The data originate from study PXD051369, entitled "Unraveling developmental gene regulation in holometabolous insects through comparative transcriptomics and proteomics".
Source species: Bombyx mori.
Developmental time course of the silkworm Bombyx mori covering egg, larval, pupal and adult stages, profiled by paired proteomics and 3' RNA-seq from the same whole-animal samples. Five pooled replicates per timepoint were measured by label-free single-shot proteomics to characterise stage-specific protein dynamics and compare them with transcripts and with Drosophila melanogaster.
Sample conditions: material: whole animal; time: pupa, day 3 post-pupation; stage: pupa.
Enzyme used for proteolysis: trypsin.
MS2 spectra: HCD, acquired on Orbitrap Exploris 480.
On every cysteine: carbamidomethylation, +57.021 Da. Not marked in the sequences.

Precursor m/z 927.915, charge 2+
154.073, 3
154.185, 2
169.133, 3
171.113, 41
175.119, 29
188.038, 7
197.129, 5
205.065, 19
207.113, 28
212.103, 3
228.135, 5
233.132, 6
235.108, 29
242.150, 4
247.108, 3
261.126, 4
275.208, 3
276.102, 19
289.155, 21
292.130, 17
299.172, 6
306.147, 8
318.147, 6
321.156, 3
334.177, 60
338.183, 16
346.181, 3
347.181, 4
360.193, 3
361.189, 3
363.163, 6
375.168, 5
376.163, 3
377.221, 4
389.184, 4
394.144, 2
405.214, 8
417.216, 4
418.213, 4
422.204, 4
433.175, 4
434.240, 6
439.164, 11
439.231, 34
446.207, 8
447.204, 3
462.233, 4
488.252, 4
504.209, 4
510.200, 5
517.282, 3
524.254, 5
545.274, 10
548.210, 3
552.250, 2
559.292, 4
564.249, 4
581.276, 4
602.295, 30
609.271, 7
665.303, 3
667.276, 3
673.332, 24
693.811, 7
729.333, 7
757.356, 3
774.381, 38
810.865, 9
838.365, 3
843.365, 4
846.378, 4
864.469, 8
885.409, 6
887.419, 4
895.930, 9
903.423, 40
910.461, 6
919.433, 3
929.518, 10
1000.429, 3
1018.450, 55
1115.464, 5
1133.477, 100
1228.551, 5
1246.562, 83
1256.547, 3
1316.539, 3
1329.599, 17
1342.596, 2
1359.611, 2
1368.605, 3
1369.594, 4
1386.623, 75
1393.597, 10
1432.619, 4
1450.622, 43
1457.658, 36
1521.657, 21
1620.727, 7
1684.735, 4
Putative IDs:
1. VAYAGM[Oxidation]LDDETAYTYR [99%]
Mods: oxidation on M6; Molecular formula: C81H119N19O29S; Theoretical neutral mass: 1853.8142 Da; Order not fixed by the main ion series: V1-A2
Ions assigned:
- 175.119: y1+
- 338.183: y2+
- 439.231: y3+
- 602.295: y4+
- 673.332: y5+
- 774.381: y6+
- 903.423: y7+
- 1018.450: y8+
- 1133.477: y9+
- 1246.562: y10+
- 1393.597: y11+
- 1450.622: y12+
- 1521.657: y13+
- 171.113: b2+
- 334.177: b3+
- 405.214: b4+
- 462.233: b5+
- 609.271: b6+
- 321.156: y2-NH3+
- 422.204: y3-NH3+
- 757.356: y6-NH3+
- 885.409: y7-H2O+
- 1115.464: y9-H2O+
- 1228.551: y10-H2O+
- 1329.599: y11-CH4SO+
- 1386.623: y12-CH4SO+
- 1432.619: y12-H2O+
- 1457.658: y13-CH4SO+
- 1620.727: y14-CH4SO+
- 545.274: b6-CH4SO+
- 377.221: a4+
- 434.240: a5+
- 581.276: a6+
- 205.065: GM[Oxidation] internal
- 207.113: AY-CO internal
- 233.132: M[Oxidation]L-CO internal
- 235.108: AY internal
- 261.126: M[Oxidation]L internal
- 276.102: AGM[Oxidation] internal
- 292.130: YAG internal
- 306.147: AYA internal
- 318.147: GM[Oxidation]L internal
- 389.184: AGM[Oxidation]L internal
- 433.175: GM[Oxidation]LD internal
- 439.164: YAGM[Oxidation] internal